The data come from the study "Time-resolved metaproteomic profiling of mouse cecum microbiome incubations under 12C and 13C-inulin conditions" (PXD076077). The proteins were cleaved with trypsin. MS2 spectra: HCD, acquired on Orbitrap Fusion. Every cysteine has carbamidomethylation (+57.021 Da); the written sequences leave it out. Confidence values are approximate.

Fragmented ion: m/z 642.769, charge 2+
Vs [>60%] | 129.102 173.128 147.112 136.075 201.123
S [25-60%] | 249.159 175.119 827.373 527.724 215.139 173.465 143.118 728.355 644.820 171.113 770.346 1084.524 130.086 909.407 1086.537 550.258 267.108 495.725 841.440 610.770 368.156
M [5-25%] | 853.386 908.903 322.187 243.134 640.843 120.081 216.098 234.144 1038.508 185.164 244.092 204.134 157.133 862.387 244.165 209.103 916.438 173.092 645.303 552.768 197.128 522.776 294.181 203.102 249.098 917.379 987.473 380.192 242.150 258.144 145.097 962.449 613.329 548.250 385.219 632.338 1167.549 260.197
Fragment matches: 120.08: Imm-F | 175.12: y1 | 203.10: a2 | 368.16: b3 | 495.73: y8-CH4SO++ | 527.72: y8++ | 610.77: precursor-CH4SO++ | 770.35: y6 | 853.39: y7-CH4SO | 917.38: y7
First choice: TEHM[+15.9949]FFEGDR
Assignment confidence: 0.90
Theoretical neutral mass: 1283.5241 Da; Explained intensity: 16%; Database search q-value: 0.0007; Residues whose order the peaks leave open: T1-E2, F5-D9